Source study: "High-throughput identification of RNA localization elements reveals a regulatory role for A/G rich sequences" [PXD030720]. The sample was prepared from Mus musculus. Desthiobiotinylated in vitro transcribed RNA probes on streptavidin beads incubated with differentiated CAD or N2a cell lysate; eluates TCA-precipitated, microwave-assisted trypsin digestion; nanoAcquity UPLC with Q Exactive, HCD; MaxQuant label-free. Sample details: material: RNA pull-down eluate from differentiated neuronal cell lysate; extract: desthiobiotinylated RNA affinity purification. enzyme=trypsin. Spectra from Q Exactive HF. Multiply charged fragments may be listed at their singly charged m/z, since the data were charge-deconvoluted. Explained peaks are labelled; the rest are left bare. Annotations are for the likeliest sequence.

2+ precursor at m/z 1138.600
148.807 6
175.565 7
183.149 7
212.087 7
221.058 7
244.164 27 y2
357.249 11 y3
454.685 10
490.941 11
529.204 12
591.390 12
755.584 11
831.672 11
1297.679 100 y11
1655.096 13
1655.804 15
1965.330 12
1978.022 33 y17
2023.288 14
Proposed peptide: LGQPLLNENPQLTEGWEIPK (low, 60%)